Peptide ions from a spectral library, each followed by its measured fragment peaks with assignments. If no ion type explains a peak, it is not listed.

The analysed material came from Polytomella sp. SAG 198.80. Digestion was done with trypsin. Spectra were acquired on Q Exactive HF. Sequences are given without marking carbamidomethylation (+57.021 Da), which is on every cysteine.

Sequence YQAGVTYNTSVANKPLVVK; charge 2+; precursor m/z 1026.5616
[136.076, 5] Y immonium
[211.144, 1] internal PL
[228.134, 1] internal AGV
[246.181, 3] y2
[257.125, 1] internal QAG
[275.102, 2] b2-17
[292.129, 16] b2
[310.214, 3] internal PLV
[329.182, 2] internal AGVT
[345.249, 2] y3
[356.193, 2] internal QAGV
[363.164, 5] b3
[379.162, 1] internal TYN
[403.161, 3] b4-17
[409.280, 3] internal PLVV
[420.188, 6] b4
[438.308, 2] internal KPLV
[491.259, 7] a5
[519.251, 3] b5
[555.386, 29] y5
[603.277, 2] b6-17
[620.301, 2] b6
[683.479, 6] y6
[797.520, 7] y7
[845.478, 4] y16(2+)
[868.559, 27] y8
[897.407, 3] b8
[967.630, 10] y9
[1054.672, 29] y10
[1155.708, 24] y11
[1252.706, 8] y12-17
[1269.751, 57] y12
[1432.820, 49] y13
[1533.864, 100] y14
[1689.941, 22] y16
[1760.963, 29] y17
Posterior probability: 99%

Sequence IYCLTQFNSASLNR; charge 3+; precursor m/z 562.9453
[120.081, 53] F immonium
[136.075, 32] Y immonium
[175.118, 36] y1
[249.159, 23] a2
[375.168, 14] internal CLT
[437.184, 29] b3
[489.276, 79] y4
[560.315, 59] y5
[647.347, 79] y6
[743.369, 61] y7-18
[761.385, 100] y7
[891.436, 39] y8-17
[908.455, 42] y8
Posterior probability: 99%

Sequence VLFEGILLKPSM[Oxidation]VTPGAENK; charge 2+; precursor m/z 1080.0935
[213.159, 4] b2
[261.156, 6] y2
[334.139, 6] internal FEG
[355.160, 5] internal PGAE
[390.199, 4] y3
[447.224, 8] internal LFEG
[546.292, 16] b5
[598.284, 11] y6-17
[615.308, 79] y6
[631.381, 14] a6
[641.364, 4] b6-18
[659.374, 33] b6
[698.338, 3] y7-18
[716.356, 20] y7
[744.462, 9] a7
[772.460, 28] b7
[815.426, 6] y8
[885.545, 16] b8
[942.011, 5] y18-64(2+)
[962.455, 4] y9
[974.009, 3] y18(2+)
[1048.092, 31] p-64(2+)
[1082.546, 100] y11-64
[1128.527, 10] y11-18
[1146.545, 85] y11
[1210.643, 47] y12-64
[1256.620, 6] y12-18
[1274.640, 37] y12
[1323.723, 30] y13-64
[1387.729, 30] y13
[1436.806, 36] y14-64
[1500.810, 36] y14
Posterior probability: 99%

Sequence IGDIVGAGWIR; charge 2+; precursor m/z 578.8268
[159.091, 1] W immonium
[171.113, 1] b2
[175.119, 7] y1
[185.165, 1] internal IV-28
[201.123, 4] internal DI-28
[213.160, 1] internal IV
[229.118, 1] internal DI
[271.176, 2] y2-17
[286.139, 23] b3
[288.203, 4] y2
[371.229, 9] a4
[372.169, 2] internal GAGW
[385.207, 4] internal GDIV
[399.226, 1] b4
[457.257, 2] y3-17
[514.277, 2] y4-17
[531.304, 8] y4
[585.318, 1] y5-17
[602.342, 8] y5
[642.338, 6] y6-17
[659.362, 98] y6
[741.403, 8] y7-17
[758.431, 100] y7
[871.512, 28] y8
[986.539, 19] y9
[1043.562, 75] y10
Posterior probability: 99%